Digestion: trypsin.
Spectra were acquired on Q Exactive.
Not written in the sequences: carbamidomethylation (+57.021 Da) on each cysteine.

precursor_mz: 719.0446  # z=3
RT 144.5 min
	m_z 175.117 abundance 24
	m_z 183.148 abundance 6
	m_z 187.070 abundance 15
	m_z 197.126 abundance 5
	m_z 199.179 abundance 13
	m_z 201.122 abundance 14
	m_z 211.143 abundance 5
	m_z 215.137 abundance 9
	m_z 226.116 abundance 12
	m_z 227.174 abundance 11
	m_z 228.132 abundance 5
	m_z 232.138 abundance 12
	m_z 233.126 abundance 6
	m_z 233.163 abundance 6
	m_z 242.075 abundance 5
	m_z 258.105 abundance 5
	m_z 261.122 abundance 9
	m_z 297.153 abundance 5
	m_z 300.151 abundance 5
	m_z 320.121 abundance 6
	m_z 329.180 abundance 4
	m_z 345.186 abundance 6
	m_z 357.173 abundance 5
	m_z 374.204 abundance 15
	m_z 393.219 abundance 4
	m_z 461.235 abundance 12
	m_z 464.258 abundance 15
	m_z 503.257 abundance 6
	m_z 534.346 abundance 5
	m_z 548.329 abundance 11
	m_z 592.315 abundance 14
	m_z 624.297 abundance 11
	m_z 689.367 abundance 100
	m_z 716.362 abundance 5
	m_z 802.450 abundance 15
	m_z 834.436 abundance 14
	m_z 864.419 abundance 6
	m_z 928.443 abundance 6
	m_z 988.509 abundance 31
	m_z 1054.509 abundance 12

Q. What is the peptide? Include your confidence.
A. SPYLYPLYGLGELPQAFAR [98%]

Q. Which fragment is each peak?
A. 175.117 (y_1) | 183.148 (PL-CO internal) | 187.070 (GE internal) | 211.143 (PL internal) | 226.116 (PQ internal) | 228.132 (GLG internal) | 233.126 (PY-CO internal) | 261.122 (PY internal) | 297.153 (PQA internal) | 300.151 (LGE internal) | 345.186 (y_6++) | 357.173 (GLGE internal) | 374.204 (PYL internal) | 393.219 (y_3) | 461.235 (b_4) | 464.258 (y_4) | 592.315 (y_5) | 624.297 (b_5) | 689.367 (y_6) | 802.450 (y_7) | 834.436 (b_7) | 988.509 (y_9) | 1054.509 (b_9)

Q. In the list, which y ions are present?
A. y1, y3, y4, y5, y6, y7 and y9.